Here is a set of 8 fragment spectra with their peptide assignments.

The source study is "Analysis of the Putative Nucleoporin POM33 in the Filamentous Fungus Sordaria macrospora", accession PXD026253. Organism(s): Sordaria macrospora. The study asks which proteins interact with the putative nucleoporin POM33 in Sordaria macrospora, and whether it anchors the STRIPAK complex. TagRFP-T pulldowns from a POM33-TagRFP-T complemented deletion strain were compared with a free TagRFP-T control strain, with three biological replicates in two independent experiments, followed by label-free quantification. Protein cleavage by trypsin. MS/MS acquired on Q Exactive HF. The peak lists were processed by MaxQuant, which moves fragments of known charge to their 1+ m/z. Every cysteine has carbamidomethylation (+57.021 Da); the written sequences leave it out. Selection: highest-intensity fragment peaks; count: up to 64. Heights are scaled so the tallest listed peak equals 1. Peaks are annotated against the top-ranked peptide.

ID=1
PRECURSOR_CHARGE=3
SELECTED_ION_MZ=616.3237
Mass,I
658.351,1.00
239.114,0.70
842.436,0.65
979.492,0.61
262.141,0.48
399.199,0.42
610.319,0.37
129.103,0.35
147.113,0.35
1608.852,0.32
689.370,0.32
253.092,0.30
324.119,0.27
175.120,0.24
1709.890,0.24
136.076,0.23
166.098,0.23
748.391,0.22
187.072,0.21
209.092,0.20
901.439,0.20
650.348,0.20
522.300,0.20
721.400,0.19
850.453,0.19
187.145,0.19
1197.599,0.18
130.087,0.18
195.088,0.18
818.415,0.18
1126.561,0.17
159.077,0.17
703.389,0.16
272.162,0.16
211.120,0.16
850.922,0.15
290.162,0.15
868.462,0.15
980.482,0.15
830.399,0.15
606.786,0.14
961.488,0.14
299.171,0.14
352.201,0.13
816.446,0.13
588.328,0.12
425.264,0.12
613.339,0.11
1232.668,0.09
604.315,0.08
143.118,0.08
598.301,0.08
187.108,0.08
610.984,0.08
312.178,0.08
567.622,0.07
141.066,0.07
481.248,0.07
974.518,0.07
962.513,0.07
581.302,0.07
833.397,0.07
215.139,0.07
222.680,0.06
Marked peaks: {"y1-H2O": 129.103, "y1-NH3": 130.087, "y1": 147.113, "internal TL-CO": 187.145, "a2": 211.120, "internal TL": 215.139, "b2": 239.114, "internal HD": 253.092, "y2": 262.141, "internal TLG": 272.162, "internal GIQ": 299.171, "b3": 352.201, "y3": 399.199, "y8-H2O++": 481.248, "b5": 522.300, "p-H2O+++": 610.319, "y5": 613.339, "b7-H2O": 703.389, "b7": 721.400, "y13++": 748.391, "y7": 842.436, "b8-H2O": 850.453, "b15++": 850.922, "b8": 868.462, "y8-H2O": 961.488, "y8": 979.492, "y9": 1126.561, "y10": 1197.599, "y14": 1608.852, "y15": 1709.890}
Match: HTLGIQAFHTQTLHDK (prob. 0.99)
Measured neutral mass: 1845.949 Da

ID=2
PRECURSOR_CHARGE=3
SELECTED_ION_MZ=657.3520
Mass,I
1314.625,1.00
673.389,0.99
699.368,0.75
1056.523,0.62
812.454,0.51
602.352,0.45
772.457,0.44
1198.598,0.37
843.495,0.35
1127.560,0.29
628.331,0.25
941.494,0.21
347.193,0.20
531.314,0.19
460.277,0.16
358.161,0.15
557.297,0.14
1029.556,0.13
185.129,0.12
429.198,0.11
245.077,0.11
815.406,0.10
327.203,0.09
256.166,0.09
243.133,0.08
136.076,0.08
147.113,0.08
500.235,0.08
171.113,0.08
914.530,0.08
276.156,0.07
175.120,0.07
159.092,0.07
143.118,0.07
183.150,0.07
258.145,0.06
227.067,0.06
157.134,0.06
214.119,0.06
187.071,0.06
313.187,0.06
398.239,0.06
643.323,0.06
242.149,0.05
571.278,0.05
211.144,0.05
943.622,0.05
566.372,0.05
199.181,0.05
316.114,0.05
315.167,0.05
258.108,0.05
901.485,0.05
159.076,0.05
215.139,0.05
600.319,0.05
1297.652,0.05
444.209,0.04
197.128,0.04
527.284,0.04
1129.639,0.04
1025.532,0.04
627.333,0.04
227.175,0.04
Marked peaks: {"internal AV-CO": 143.118, "y1": 147.113, "internal LA-CO": 157.134, "internal AD-CO": 159.076, "internal AV": 171.113, "internal LA": 185.129, "internal AD": 187.071, "internal AAA": 214.119, "internal EL-CO": 215.139, "internal DE-H2O": 227.067, "internal AAV": 242.149, "internal EL": 243.133, "internal DE": 245.077, "internal LAA": 256.166, "internal DAA": 258.108, "y2-H2O": 258.145, "y2": 276.156, "internal AAVA": 313.187, "b3": 315.167, "internal ADE": 316.114, "internal AAAL": 327.203, "y3": 347.193, "internal DEL": 358.161, "internal ADEL": 429.198, "b4": 444.209, "y4": 460.277, "y5": 531.314, "b5": 557.297, "y6": 602.352, "b6": 628.331, "y7": 673.389, "b7": 699.368, "y8": 772.457, "b8": 812.454, "y9": 843.495, "y10": 914.530, "b9": 941.494, "y11": 1029.556, "b10": 1056.523, "b11": 1127.560, "b12": 1198.598}
Match: KADELAALEDAAVAAALAEK (prob. 0.99)
Measured neutral mass: 1969.034 Da

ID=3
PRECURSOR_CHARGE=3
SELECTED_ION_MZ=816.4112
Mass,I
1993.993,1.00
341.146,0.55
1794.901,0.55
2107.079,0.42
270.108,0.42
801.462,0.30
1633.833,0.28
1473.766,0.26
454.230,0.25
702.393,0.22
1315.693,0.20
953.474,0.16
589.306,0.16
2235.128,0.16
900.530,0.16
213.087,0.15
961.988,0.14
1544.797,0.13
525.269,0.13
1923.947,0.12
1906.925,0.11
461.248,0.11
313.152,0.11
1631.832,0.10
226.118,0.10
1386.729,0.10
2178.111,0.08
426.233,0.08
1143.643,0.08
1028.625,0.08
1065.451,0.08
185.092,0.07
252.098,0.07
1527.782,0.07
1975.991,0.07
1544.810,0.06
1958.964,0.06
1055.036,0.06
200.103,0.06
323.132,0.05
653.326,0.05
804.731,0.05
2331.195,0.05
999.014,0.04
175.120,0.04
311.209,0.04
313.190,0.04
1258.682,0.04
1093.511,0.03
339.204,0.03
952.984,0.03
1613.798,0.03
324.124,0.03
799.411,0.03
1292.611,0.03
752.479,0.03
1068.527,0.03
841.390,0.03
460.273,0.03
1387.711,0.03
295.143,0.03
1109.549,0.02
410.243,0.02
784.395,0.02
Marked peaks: {"y1": 175.120, "a2": 185.092, "internal AQ": 200.103, "b2": 213.087, "internal PGA": 226.118, "b3-H2O": 252.098, "b3": 270.108, "a4": 313.152, "internal IAQ": 313.190, "b4-H2O": 323.132, "internal PGAI": 339.204, "b4": 341.146, "internal PGAIA": 410.243, "a5": 426.233, "b5": 454.230, "y5": 461.248, "b6": 525.269, "y6": 589.306, "b7": 653.326, "y7": 702.393, "y8": 801.462, "y9": 900.530, "y19-H2O++": 952.984, "y19-NH3++": 953.474, "y19++": 961.988, "y10": 1028.625, "y23-NH3++": 1109.549, "y11": 1143.643, "y12": 1258.682, "y13": 1315.693, "y14": 1386.729, "y15": 1473.766, "y16-NH3": 1527.782, "y16": 1544.797, "y17": 1631.832, "y18": 1794.901, "y20-H2O": 1975.991, "y20": 1993.993, "y21": 2107.079, "y22": 2178.111, "y23": 2235.128}
Match: DPGAIAQYSASAGDDKVVIQGATGR (prob. 0.99)
Measured neutral mass: 2446.212 Da

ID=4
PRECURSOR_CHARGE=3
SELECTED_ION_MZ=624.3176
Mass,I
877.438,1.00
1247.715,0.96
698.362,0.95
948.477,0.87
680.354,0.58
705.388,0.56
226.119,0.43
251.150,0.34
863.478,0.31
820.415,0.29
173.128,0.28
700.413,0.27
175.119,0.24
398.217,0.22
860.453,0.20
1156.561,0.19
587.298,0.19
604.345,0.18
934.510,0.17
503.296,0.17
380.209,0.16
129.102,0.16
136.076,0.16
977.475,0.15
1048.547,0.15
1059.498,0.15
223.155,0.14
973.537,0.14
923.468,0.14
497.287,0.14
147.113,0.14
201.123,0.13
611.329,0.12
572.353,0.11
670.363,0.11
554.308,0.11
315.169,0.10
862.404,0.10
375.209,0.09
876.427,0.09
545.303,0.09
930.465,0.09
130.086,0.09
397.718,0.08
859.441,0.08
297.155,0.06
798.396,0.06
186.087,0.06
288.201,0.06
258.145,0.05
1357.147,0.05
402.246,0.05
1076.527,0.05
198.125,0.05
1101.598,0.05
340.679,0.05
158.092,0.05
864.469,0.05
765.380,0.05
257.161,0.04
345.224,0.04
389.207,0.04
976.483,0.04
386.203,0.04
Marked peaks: {"y1-NH3": 158.092, "y1": 175.119, "internal PQ-CO": 198.125, "a2": 223.155, "internal PQ": 226.119, "b2": 251.150, "y2": 288.201, "internal PQA": 297.155, "b7-H2O++": 340.679, "b3-H2O": 380.209, "b8-H2O++": 389.207, "b3": 398.217, "y3": 402.246, "b4": 497.287, "y4": 503.296, "b5": 554.308, "y11++": 587.298, "y5": 604.345, "b6": 611.329, "a7": 670.363, "b7-H2O": 680.354, "b7": 698.362, "y6": 705.388, "y7": 820.415, "y8": 877.438, "b9": 923.468, "y9-H2O": 930.465, "y9": 948.477, "b10-NH3": 977.475, "y10-NH3": 1059.498, "y10": 1076.527, "y11-NH3": 1156.561}
Match: HLFVGGSPQAGDTTTNLR (prob. 0.99)
Measured neutral mass: 1869.931 Da

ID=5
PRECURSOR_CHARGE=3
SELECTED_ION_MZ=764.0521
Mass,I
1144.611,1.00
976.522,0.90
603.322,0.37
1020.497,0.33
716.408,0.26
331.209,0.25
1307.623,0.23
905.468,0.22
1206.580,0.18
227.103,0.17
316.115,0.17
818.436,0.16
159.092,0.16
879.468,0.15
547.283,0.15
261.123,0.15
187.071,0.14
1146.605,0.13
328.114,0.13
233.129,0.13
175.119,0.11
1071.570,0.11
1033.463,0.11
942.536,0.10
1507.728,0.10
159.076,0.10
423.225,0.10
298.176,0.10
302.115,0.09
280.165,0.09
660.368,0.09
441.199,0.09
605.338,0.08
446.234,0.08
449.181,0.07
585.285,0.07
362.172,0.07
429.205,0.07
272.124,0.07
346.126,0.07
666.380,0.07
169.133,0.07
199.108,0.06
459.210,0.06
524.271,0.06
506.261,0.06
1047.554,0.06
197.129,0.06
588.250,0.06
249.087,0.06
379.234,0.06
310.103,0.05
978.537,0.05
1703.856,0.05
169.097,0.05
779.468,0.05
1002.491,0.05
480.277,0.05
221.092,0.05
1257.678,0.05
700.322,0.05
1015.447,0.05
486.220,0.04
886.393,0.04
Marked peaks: {"a2": 159.076, "W immonium": 159.092, "internal PA": 169.097, "y1": 175.119, "b2": 187.071, "internal PY-CO": 233.129, "internal PY": 261.123, "internal GVD": 272.124, "internal DW": 302.115, "b3": 316.115, "y3": 331.209, "internal IPAP": 379.234, "internal DWF": 449.181, "b5": 486.220, "b6": 585.285, "y6": 603.322, "b7": 700.322, "y7": 716.408, "y8": 879.468, "b8": 886.393, "y9": 976.522, "b9-H2O": 1015.447, "b9": 1033.463, "y10": 1047.554, "y11": 1144.611}
Match: DAELGVDWFIPAPYIGSQGVR (prob. 0.99)
Measured neutral mass: 2289.134 Da

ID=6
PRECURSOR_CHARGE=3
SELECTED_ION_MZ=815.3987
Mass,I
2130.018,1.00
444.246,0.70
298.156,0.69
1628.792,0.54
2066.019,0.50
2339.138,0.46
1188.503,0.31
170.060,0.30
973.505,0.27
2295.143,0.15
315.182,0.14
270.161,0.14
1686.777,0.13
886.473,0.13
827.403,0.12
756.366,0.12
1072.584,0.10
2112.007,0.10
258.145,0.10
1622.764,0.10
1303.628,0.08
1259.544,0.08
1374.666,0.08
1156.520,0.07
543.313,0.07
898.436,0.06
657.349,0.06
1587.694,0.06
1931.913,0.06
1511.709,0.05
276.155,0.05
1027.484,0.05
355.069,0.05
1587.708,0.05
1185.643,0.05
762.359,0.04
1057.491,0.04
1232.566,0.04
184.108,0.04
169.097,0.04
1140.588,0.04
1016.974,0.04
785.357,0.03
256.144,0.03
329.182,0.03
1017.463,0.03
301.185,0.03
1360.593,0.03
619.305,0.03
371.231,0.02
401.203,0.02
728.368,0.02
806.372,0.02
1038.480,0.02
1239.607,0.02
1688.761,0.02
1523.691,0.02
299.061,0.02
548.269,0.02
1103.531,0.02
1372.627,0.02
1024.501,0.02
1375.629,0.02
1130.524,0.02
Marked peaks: {"internal PA": 169.097, "y2-H2O": 258.145, "y2": 276.155, "b2-NH3": 298.156, "b2": 315.182, "y6++": 329.182, "internal PTTT": 401.203, "y4": 444.246, "y5": 543.313, "internal PTTTF": 548.269, "internal PTTTFA": 619.305, "y6": 657.349, "y14++": 756.366, "y19++": 1016.974, "y10": 1103.531, "y11": 1232.566, "y12": 1303.628, "y13": 1374.666, "y14": 1511.709, "y18": 1931.913, "y20-CH4SO": 2066.019, "y20-H2O": 2112.007, "y20": 2130.018}
Match: WKPTTTFAHAAEEGM(ox)LNVPAEK (prob. 0.99)
Measured neutral mass: 2443.174 Da

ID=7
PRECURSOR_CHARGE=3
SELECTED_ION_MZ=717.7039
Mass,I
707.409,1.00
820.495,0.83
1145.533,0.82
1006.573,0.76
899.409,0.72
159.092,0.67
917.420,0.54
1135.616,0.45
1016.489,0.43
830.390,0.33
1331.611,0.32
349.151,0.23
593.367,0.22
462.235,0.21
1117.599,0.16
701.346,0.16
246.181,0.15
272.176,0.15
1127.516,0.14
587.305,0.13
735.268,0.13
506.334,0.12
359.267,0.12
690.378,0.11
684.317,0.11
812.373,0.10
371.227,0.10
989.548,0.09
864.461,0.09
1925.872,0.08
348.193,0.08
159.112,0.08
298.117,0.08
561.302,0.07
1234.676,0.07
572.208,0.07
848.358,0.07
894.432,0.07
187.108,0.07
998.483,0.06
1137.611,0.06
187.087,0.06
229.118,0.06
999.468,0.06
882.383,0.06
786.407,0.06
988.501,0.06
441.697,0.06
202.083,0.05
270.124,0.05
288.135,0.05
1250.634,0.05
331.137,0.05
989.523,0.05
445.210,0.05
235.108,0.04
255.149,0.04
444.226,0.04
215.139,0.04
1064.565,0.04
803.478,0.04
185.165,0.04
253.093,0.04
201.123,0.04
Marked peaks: {"W immonium": 159.092, "internal SV-CO": 159.112, "internal SV": 187.108, "internal VE-CO": 201.123, "internal NS": 202.083, "internal VE": 229.118, "internal SF": 235.108, "y2": 246.181, "internal SFL": 348.193, "internal NSF": 349.151, "y3": 359.267, "b3": 371.227, "internal INSF": 462.235, "y4": 506.334, "b5": 587.305, "y5": 593.367, "b6-NH3": 684.317, "y6-NH3": 690.378, "b6": 701.346, "y6": 707.409, "b7-H2O": 812.373, "y7": 820.495, "b7": 830.390, "b8-H2O": 899.409, "b8": 917.420, "a9": 988.501, "y8-NH3": 989.548, "b9-H2O": 998.483, "b9-NH3": 999.468, "y8": 1006.573, "b9": 1016.489, "y9-H2O": 1117.599, "b10-H2O": 1127.516, "y9": 1135.616, "b10": 1145.533, "y10": 1234.676, "b11": 1331.611}
Match: KLETDNESVEWINSFLVK (prob. 0.99)
Measured neutral mass: 2150.090 Da

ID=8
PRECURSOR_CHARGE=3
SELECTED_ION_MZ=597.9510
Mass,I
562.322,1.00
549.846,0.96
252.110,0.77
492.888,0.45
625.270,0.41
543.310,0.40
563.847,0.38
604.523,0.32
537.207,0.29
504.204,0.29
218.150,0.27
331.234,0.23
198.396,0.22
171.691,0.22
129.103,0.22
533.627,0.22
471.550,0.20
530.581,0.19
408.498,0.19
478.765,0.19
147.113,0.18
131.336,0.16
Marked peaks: {"y1-H2O": 129.103, "y1": 147.113, "y2": 218.150, "b2": 252.110, "y3": 331.234, "y5": 543.310, "b11++": 625.270}
Match: HNHTYGSHTVDPDLAK (prob. 0.90)
Measured neutral mass: 1790.831 Da